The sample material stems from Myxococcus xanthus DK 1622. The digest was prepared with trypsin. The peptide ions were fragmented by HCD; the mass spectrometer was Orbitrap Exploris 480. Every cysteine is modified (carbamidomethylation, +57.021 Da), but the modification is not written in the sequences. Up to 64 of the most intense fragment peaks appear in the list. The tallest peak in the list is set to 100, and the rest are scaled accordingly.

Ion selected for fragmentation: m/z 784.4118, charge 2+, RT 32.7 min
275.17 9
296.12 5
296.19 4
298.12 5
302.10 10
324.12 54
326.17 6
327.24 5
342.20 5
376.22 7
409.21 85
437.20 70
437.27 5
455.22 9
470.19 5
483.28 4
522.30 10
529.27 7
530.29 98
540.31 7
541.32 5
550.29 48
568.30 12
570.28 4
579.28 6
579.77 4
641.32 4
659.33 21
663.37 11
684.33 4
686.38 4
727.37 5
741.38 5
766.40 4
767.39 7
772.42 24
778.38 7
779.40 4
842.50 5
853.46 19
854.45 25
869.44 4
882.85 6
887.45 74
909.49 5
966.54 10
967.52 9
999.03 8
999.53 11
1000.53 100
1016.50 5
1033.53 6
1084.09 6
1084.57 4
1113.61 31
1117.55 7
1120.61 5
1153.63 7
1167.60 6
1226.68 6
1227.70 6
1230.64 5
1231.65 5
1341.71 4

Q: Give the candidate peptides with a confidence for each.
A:
1. EPDLLLDLEPGTGAK, confident, 99%

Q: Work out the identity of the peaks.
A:
m/z 275.17: y3
m/z 324.12: b3-H2O
m/z 326.17: internal PDL
m/z 342.20: internal DLL
m/z 437.20: b4-H2O
m/z 455.22: b4
m/z 530.29: y6
m/z 550.29: b5-H2O
m/z 568.30: b5
m/z 641.32: y7-H2O
m/z 659.33: y7
m/z 663.37: b6-H2O
m/z 772.42: y8
m/z 869.44: y9-H2O
m/z 887.45: y9
m/z 909.49: b8
m/z 1000.53: y10
m/z 1113.61: y11
m/z 1226.68: y12
m/z 1341.71: y13

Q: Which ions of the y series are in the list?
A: y3, y6, y7, y8, y9, y10, y11, y12 and y13.